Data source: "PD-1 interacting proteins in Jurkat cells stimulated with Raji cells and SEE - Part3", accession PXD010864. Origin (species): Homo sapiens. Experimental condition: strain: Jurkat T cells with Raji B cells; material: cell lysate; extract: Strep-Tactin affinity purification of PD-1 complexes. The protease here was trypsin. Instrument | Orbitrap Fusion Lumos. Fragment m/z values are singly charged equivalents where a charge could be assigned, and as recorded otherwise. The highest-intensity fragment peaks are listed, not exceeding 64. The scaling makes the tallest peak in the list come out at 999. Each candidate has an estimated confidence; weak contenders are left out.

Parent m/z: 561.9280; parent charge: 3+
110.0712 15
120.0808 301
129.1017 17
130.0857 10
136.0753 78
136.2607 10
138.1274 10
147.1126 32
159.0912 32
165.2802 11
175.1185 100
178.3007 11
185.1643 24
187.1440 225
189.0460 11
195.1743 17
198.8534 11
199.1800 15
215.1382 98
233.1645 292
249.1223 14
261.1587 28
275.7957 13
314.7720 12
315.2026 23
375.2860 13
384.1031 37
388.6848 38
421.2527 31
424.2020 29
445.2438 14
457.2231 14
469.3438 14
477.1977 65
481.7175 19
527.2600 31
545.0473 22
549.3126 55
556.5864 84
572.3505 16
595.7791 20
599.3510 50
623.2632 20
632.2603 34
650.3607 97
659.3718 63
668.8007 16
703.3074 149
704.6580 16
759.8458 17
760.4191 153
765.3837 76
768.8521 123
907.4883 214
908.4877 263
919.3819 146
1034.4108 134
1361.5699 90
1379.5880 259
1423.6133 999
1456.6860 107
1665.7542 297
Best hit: FISVGYVDDTQFVR, carrying a calcium ion in place of two protons (+37.947 Da) at an undetermined site
Probability correct: 0.90
Assigned peaks: imm. F (120.08), imm. Y (136.08), y1 (175.12), a2 (233.16), b2 (261.16), y3 (421.25), y4 (549.31), y5 (650.36), y12-H2O++ (703.31), y13-H2O++ (759.85), y6 (765.38), y13++ (768.85), b8 (919.38), b9 (1034.41), y12 (1423.61)